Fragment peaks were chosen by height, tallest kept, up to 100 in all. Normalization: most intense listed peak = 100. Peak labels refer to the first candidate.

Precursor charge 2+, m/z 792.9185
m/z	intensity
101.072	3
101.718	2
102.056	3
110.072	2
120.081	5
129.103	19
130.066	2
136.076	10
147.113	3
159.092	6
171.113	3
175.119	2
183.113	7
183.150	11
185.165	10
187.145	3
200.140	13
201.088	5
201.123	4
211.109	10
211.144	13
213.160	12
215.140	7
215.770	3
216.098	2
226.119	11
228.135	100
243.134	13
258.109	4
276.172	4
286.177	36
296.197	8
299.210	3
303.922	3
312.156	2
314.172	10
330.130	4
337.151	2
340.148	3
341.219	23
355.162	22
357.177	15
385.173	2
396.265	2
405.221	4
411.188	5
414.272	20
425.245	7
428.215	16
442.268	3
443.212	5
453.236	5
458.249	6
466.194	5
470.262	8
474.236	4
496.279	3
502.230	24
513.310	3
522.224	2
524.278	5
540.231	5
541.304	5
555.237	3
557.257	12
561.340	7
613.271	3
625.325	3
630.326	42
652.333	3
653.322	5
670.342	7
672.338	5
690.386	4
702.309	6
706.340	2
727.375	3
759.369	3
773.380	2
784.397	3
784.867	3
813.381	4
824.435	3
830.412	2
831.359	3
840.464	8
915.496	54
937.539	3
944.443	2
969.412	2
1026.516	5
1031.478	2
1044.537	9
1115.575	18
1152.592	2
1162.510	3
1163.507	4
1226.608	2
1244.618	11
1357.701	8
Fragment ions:
286.177 y3 +PIG
414.272 y4 +K
561.340 y5 +F
690.386 y6 +E
915.496 y8 +PQ
458.249 y8²⁺
1044.537 y9 +E
1115.575 y10 +A
1244.618 y11 +E
1357.701 y12 +L
228.135 b2 +IN
341.219 b3 +L
470.262 b4 +E
541.304 b5 +A
670.342 b6 +E
171.113 y2-H2O
1226.608 y11-H2O
727.375 y13-H2O²⁺
211.109 b2-NH3
453.236 b4-NH3
524.278 b5-NH3
652.333 b6-H2O
200.140 a2
442.268 a4
183.150 internal PI-CO
201.088 internal EA
211.144 internal PI
215.140 internal LE-CO
226.119 internal PQ
243.134 internal LE
258.109 internal QE
276.172 internal FK
314.172 internal LEA
330.130 internal EAE
337.151 internal EPQ-H2O
355.162 internal EPQ
357.177 internal NLE
428.215 internal NLEA
443.212 internal LEAE
502.230 internal PQEF
630.326 internal PQEFK
101.072 immonium Q
102.056 immonium E
120.081 immonium F
Ranked matches: {"INLEAEPQEFKPIG": "confident, 99%"}
Calculated mass: 1583.8195 Da | Precursor mass error: +1.8 ppm | Intensity explained: 71% | Bonds covered: 9 of 13 | Protein match: PDZ and LIM domain protein 3 (Pdlim3, O70209) | Protein positions: 103-116 | Protein's organism: Mus musculus | Measured neutral mass: 1583.822 Da | Residues whose order the peaks leave open: I1-N2, P7-Q8, P12-G14

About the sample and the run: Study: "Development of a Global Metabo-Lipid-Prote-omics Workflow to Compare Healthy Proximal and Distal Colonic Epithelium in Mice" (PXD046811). The biological source of the sample is Mus musculus. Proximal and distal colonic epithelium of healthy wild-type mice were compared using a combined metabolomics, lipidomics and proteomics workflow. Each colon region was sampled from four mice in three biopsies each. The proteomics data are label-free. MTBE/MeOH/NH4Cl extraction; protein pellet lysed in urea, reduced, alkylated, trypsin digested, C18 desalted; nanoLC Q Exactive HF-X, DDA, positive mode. Experimental condition: genotype: wild type; health: healthy. Protease: trypsin. Recorded with HCD fragmentation (instrument: Q Exactive HF-X).